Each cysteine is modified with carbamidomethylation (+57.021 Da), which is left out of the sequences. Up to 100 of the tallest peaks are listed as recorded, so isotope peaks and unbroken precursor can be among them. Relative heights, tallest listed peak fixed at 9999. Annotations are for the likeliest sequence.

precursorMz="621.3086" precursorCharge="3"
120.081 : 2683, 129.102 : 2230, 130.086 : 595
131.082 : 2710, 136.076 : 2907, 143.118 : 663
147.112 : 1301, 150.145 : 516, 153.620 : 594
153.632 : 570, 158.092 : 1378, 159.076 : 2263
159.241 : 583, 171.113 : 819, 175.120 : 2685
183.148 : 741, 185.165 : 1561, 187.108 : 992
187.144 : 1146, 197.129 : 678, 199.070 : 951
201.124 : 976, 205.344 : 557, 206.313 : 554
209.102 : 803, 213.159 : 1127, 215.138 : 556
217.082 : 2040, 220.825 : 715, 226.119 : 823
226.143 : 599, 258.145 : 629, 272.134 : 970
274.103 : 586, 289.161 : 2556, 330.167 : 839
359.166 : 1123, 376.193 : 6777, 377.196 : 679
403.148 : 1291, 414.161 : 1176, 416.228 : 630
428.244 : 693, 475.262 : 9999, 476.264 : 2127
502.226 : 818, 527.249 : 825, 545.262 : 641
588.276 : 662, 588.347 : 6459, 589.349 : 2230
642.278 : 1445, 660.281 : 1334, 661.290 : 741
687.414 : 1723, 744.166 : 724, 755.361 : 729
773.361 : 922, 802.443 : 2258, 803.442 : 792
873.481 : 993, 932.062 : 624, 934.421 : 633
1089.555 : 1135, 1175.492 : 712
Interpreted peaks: 175.12 (y1) | 289.16 (y3) | 376.19 (y4) | 475.26 (y5) | 588.35 (y6) | 687.41 (y7) | 802.44 (y8) | 873.48 (y9) | 1089.56 (y11) | 159.08 (b2) | 545.26 (b6) | 660.28 (b7) | 773.36 (b8) | 1175.49 (b12) | 158.09 (y1-NH3) | 272.13 (y3-NH3) | 359.17 (y4-NH3) | 428.24 (y9-H2O^2) | 414.16 (b5-H2O) | 527.25 (b6-H2O) | 642.28 (b7-H2O) | 755.36 (b8-H2O) | 131.08 (a2) | 185.17 (VI-CO internal) | 187.11 (VS internal) | 187.14 (TI-CO internal) | 197.13 (TI-H2O internal) | 199.07 (DT-H2O internal) | 201.12 (IS internal) | 213.16 (VI internal) | 215.14 (TI internal) | 217.08 (DT internal) | 274.10 (GDT internal) | 330.17 (DTI internal) | 403.15 (SEAD internal) | 377.20 (y4 M+1) | 476.26 (y5 M+1) | 589.35 (y6 M+1) | 661.29 (b7 M+1) | 803.44 (y8 M+1)
Call: SAGDTIDISEADVIVSGGR (prob. 0.99)
Monoisotopic mass: 1860.9065 Da
Matched intensity: 76%
Cleavages seen: 12 of 18
Precursor neutral mass: 1860.904 Da

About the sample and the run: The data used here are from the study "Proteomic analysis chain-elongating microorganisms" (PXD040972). The sample: organism: Clostridium kluyveri-dominated enrichment culture; material: cell pellet; medium: mineral medium. Digestion was done with trypsin. Fragment spectra were generated by HCD and measured on Q Exactive.